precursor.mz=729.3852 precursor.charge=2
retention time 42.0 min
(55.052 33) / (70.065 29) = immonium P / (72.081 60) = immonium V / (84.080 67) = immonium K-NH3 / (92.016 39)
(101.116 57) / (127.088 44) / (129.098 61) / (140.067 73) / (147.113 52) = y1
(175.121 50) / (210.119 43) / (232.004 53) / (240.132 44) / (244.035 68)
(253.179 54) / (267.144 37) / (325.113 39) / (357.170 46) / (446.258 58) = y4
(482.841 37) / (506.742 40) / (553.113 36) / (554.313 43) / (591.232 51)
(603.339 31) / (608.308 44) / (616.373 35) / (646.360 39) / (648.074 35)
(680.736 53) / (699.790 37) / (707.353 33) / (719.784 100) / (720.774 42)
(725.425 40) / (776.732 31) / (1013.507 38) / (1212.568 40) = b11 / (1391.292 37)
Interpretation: RPDSLQDTVAEVK
Posterior probability: 0.90
PTMs: none | Intensity explained: 17% | Backbone bonds with an ion: 3 of 12 | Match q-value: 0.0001 | Protein match: Large ribosomal subunit protein uL15 (rplO, I3R7N7) | Protein positions: 54-66 | Organism: Haloferax mediterranei | Precursor neutral mass: 1456.756 Da

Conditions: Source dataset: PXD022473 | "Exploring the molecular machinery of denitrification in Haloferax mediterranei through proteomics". Organism of origin: Haloferax mediterranei ATCC 33500. Cleavage enzyme: trypsin. The fragmentation method was CID.